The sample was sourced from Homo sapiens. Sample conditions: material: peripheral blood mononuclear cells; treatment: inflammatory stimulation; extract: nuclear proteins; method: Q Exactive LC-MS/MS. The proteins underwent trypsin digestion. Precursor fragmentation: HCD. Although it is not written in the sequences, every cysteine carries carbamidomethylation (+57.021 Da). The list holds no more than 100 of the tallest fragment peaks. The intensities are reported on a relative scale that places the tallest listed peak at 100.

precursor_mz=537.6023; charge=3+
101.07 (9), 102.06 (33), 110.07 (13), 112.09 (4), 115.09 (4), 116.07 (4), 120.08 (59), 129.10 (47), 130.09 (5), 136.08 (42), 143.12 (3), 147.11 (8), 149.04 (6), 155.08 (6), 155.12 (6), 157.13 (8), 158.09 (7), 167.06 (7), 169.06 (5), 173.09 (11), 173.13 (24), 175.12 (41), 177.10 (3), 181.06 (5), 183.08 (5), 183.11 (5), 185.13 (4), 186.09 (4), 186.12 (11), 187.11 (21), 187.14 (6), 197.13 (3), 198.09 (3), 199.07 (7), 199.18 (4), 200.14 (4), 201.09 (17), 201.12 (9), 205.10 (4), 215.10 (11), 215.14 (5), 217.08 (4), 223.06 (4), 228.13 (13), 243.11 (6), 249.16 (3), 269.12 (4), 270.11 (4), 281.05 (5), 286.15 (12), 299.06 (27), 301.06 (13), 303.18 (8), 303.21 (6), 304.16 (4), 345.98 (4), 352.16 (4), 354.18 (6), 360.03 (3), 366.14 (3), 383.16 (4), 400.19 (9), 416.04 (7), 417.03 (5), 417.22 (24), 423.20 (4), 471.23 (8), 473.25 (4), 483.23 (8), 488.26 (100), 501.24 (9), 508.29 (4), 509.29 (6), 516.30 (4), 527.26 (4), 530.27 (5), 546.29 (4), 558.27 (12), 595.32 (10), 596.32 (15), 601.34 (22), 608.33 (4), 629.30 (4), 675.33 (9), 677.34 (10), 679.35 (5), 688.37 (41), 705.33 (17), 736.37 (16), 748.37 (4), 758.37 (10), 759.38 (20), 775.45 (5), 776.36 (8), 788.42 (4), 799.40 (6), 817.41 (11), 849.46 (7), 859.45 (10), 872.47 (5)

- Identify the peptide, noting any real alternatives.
  EGGKFGFAESIANQR
Chance of being right: 0.99

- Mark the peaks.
  101.07  imm(Q)
102.06  a1
112.09  imm(R-NH3)
120.08  imm(F)
157.13  int(IA-CO)
158.09  y1-NH3
169.06  b2-H2O
173.09  int(AE-CO)
173.13  int(SI-CO)
175.12  y1
177.10  int(FG-CO)
183.08  int(AE-H2O)
183.11  int(SI-H2O)
185.13  int(IA)
186.09  int(AN)
186.12  int(GK)
199.07  int(ES-H2O)
201.09  int(AE)
201.12  int(SI)
205.10  int(FG)
217.08  int(ES)
243.11  int(NQ)
286.15  y2-NH3
303.18  y2
352.16  int(FGF)
354.18  b4-H2O
400.19  y3-NH3
417.22  y3
471.23  y4-NH3
488.26  y4
501.24  b5-H2O
558.27  b6-H2O
601.34  y5
688.37  y6
705.33  b7-H2O
799.40  y7-H2O
817.41  y7

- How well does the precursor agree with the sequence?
  The error is +0.1 ppm, given a calculated m/z of 537.6022.